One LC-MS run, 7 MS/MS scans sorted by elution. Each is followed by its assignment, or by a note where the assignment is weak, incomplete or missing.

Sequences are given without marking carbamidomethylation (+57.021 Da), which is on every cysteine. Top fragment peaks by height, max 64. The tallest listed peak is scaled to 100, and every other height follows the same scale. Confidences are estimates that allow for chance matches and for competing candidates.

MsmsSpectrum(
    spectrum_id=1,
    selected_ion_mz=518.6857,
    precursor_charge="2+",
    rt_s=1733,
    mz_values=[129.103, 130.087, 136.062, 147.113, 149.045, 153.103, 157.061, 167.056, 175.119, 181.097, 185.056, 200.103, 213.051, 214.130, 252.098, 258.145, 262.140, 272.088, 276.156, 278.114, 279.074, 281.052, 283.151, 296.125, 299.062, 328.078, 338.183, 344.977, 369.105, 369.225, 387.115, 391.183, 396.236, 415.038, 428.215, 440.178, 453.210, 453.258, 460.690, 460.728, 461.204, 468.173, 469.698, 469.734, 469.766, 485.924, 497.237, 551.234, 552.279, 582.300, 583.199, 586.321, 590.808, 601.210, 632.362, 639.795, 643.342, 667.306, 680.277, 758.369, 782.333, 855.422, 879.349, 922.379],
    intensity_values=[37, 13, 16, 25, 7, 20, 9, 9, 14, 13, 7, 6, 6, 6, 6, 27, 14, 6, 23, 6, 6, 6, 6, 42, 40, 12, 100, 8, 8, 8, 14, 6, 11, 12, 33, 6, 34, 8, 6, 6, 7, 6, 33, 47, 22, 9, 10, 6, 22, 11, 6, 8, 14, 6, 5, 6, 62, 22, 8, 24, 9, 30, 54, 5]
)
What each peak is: 175.119 is y1+ | 338.183 is y2+ | 453.210 is y3+ | 552.279 is y4+ | 667.306 is y5+ | 782.333 is y6+ | 157.061 is b2-H3PO4+ | 272.088 is b3-H3PO4+ | 387.115 is b4-H3PO4+ | 601.210 is b6-H3PO4+ | 469.698 is parent-H3PO4++
Rank 1: SS[Phospho]DDVDYR
Confidence: about even
Close rivals: S[Phospho]SDDVDYR (about even)
Same sequence; the site is what is uncertain.

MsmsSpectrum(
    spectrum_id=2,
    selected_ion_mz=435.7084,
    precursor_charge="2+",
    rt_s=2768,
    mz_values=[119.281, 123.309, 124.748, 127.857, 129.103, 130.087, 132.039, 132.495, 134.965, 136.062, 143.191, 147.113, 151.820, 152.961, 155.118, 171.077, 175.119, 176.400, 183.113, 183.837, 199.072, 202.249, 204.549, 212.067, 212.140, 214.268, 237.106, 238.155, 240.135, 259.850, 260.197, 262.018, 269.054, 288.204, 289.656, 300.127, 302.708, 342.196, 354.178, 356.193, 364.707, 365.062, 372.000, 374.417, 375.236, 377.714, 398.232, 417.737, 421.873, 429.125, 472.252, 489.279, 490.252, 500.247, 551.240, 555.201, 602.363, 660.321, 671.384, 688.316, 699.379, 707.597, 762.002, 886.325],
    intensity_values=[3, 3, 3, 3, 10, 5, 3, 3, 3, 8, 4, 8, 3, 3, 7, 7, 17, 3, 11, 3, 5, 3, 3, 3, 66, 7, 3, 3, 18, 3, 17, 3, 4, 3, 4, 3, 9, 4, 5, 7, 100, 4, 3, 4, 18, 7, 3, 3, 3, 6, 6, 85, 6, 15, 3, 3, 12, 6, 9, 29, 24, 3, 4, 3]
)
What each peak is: 175.119 is y1+ | 288.204 is y2+ | 375.236 is y3+ | 489.279 is y4+ | 602.363 is y5+ | 269.054 is b2+ | 472.252 is y4-NH3+ | 671.384 is y6-H3PO4+ | 171.077 is b2-H3PO4+
Rank 1: TS[Phospho]INSLR
Confidence: highly likely
Close rivals: T[Phospho]SINSLR (less likely)
Same sequence; the site is what is uncertain.
Chemical formula: C32H60N11O15P; Backbone bonds with an ion: 5 of 6

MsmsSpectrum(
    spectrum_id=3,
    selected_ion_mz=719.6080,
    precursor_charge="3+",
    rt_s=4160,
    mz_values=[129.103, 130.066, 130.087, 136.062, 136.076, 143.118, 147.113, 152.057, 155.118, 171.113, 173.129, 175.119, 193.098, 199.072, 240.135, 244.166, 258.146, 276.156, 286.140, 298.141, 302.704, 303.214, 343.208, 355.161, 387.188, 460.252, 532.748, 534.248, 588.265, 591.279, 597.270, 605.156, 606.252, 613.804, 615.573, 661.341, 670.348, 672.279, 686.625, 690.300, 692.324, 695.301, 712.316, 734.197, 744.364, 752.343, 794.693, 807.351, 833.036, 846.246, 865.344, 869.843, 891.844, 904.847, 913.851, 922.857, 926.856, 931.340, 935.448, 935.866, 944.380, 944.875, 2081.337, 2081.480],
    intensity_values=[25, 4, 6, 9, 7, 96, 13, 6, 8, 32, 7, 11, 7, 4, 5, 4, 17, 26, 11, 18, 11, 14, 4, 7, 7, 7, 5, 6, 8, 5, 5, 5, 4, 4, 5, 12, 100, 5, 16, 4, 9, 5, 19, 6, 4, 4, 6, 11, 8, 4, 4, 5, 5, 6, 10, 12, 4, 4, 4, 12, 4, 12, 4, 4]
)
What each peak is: nothing assigned
Rank 1: no confident match

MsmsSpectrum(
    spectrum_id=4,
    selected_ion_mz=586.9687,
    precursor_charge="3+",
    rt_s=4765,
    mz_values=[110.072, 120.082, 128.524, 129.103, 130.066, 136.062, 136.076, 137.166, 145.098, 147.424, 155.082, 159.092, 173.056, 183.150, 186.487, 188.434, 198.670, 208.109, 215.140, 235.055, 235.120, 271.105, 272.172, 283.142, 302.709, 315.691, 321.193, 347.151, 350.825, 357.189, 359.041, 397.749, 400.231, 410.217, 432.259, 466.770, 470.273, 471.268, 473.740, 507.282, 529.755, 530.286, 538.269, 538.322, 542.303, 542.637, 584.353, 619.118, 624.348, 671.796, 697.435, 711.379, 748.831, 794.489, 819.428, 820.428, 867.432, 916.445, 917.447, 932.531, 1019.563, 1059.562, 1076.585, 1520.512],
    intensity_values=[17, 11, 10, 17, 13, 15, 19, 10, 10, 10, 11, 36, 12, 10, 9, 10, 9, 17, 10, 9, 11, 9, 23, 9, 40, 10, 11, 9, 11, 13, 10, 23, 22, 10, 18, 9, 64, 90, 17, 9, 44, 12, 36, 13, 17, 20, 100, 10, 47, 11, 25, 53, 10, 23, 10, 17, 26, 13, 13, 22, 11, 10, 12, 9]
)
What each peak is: 272.172 is y2+ | 400.231 is y3+ | 471.268 is y4+ | 584.353 is y5+ | 697.435 is y6+ | 794.489 is y7+ | 397.749 is y7++ | 357.189 is b3+ | 470.273 is b4+ | 624.348 is b6+ | 711.379 is b7+ | 432.259 is y8-H3PO4++ | 867.432 is b9-H3PO4+ | 155.082 is int(PG)
Rank 1: RAELPGSSS[Phospho]PLLAQPR
Confidence: highly likely
Close rivals: nothing close
Chemical formula: C72H124N23O26P; Backbone bonds with an ion: 10 of 15

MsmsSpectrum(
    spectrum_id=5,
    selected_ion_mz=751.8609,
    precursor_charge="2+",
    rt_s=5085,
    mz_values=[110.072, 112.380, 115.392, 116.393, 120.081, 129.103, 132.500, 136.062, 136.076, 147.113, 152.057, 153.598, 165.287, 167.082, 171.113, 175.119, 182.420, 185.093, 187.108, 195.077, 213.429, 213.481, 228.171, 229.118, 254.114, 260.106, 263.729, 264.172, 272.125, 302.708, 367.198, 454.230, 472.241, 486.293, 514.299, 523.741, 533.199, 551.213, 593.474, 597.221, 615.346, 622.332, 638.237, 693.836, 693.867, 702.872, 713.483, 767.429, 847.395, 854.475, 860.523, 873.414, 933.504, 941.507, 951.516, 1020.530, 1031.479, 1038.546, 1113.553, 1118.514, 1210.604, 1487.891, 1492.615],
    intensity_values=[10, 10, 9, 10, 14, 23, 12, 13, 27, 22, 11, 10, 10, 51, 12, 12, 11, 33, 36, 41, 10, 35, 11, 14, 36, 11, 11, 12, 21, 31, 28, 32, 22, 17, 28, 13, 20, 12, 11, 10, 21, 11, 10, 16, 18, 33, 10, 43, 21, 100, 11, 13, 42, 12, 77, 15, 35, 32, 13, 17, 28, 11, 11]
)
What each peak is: 147.113 is y1+ | 486.293 is y4+ | 767.429 is y7+ | 1031.479 is y9+ | 1118.514 is y10+ | 185.093 is b2+ | 272.125 is b3+ | 472.241 is b5+ | 129.103 is y1-H2O+ | 933.504 is y9-H3PO4+ | 1020.530 is y10-H3PO4+ | 167.082 is b2-H2O+ | 254.114 is b3-H2O+ | 367.198 is b4-H2O+ | 454.230 is b5-H2O+ | 702.872 is parent-H3PO4++
Rank 1: SPSLSPS[Phospho]PPSPLEK
Confidence: more likely than not
Close rivals: SPSLSPSPPS[Phospho]PLEK (less likely); SPSLS[Phospho]PSPPSPLEK (less likely)
Same sequence; the site is what is uncertain.

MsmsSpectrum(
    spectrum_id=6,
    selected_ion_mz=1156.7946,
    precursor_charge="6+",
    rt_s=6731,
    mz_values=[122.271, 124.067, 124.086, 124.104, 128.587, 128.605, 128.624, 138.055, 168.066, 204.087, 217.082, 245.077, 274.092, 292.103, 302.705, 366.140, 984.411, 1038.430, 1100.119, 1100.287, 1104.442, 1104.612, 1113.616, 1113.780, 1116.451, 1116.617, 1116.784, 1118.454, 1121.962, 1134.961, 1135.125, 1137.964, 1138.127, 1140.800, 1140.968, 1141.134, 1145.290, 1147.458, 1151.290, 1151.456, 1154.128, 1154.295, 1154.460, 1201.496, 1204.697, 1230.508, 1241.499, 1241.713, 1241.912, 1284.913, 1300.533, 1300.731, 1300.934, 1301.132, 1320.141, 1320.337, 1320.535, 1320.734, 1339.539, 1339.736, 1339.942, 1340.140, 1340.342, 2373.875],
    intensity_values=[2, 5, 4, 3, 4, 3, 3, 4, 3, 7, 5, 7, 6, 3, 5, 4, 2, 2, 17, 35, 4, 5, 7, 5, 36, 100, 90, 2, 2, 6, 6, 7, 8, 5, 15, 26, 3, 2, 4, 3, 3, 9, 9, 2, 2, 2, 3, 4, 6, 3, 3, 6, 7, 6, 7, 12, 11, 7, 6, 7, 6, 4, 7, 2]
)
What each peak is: nothing assigned
Rank 1: unidentified

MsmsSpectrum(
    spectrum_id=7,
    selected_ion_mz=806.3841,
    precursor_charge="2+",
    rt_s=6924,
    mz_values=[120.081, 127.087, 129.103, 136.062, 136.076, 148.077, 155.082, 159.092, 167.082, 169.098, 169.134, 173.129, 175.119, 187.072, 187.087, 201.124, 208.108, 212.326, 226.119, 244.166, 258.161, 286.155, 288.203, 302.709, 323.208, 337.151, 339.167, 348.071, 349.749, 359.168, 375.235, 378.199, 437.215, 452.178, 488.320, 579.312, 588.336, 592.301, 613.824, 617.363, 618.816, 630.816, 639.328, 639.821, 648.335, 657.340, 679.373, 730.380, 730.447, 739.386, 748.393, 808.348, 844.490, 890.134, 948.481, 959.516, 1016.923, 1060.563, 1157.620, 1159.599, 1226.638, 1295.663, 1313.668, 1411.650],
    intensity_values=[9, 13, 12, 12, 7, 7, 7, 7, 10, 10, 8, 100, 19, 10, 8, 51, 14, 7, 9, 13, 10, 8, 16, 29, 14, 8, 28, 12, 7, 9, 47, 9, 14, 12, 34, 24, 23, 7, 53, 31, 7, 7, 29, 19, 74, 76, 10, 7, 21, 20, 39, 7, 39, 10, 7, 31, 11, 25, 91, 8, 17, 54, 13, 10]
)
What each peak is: 175.119 is y1+ | 288.203 is y2+ | 375.235 is y3+ | 488.320 is y4+ | 617.363 is y5+ | 730.447 is y6+ | 844.490 is y7+ | 959.516 is y8+ | 1060.563 is y9+ | 1157.620 is y10+ | 579.312 is y10++ | 1411.650 is y12+ | 201.124 is b2+ | 1226.638 is y11-H3PO4+ | 613.824 is y11-H3PO4++ | 1313.668 is y12-H3PO4+ | 657.340 is y12-H3PO4++ | 173.129 is a2+
Rank 1: SLSS[Phospho]PTDNLELSLR
Confidence: almost certain
Close rivals: nothing close
Chemical formula: C64H111N18O28P; Backbone bonds with an ion: 11 of 13

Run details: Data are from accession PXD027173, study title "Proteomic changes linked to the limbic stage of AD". Origin (species): Homo sapiens. Experimental condition: material: brain tissue, hippocampal formation; clinical group: Alzheimer's disease (Braak stage III-IV); extract: Fe(III)-IMAC phosphopeptide enrichment. Protein cleavage by trypsin. Acquired on Q Exactive HF with HCD.